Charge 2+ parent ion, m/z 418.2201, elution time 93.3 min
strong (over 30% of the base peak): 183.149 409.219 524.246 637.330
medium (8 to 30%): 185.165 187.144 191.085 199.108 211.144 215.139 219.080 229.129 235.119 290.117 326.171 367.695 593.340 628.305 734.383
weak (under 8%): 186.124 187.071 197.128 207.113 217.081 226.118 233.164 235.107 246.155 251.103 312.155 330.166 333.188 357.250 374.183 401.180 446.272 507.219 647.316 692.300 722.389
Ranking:
  TPLDYAR (prob. 99%)
Elemental formula: C37H58N10O12; Monoisotopic mass: 834.4236 Da; Matched intensity: 66%; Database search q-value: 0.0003; Protein match: Bacteriochlorophyllide d C-8(2)-methyltransferase (bchQ, Q8KBK9); Organism: Chlorobaculum tepidum; Termini: one end was not made by the enzyme; Residues whose order the peaks leave open: A6-R7
Fragment annotation:
y2	246.155
y3	409.219
y4	524.246
y5	637.330
y6	734.383
y6 2+	367.695
b2	199.108
y2-NH3	229.129
y4-NH3	507.219
internal PL-CO	183.149
internal YA-CO	207.113
internal PL	211.144
internal YA	235.107
internal PLD	326.171

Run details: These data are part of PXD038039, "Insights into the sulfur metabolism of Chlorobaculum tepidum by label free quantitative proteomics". Organism of origin: Chlorobaculum tepidum TLS. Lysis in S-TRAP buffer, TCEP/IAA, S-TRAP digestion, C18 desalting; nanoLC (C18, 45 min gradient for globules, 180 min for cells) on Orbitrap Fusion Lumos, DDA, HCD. Conditions of this sample: material: whole cell lysate; time: 40 hours post incubation. Digestion enzyme: trypsin. Fragmentation mode: HCD.